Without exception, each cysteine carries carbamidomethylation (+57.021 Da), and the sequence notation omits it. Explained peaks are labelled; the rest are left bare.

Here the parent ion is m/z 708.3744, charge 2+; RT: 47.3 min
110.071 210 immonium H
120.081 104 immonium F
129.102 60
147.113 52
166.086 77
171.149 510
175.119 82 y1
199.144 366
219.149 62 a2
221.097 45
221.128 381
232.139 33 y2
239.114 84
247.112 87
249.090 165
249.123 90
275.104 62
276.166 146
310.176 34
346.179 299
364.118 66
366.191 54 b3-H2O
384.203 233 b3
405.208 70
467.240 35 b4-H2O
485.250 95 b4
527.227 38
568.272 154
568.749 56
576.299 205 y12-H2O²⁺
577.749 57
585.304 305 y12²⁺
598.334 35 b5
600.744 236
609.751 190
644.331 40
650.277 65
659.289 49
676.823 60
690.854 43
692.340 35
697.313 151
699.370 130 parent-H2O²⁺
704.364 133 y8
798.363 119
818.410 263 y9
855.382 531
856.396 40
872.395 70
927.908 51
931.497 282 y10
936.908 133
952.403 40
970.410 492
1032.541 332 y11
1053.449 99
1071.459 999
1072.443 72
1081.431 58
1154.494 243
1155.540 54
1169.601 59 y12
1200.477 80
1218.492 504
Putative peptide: FVHTLNGSGTAVGR
Estimated confidence: very strong
Modifications: none | Chemical formula: C61H98N20O19 | Error: +1.8 ppm | Observed mass: 1414.734 Da | Residues the ladder does not order: F1-V2, G7-V12
Probable co-eluting peptide: VVM(ox)TDGTEYETR (2+, m/z 708.82): 199.144 b2, 276.166 y2, 346.179 b3, 405.208 y3, 568.272 y4, 697.313 y5, 798.363 y6, 855.382 y7, 970.410 y8, 1071.459 y9, 1218.492 y10

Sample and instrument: Proteins were digested with trypsin. Spectra from Orbitrap Exploris 480, fragmentation method HCD.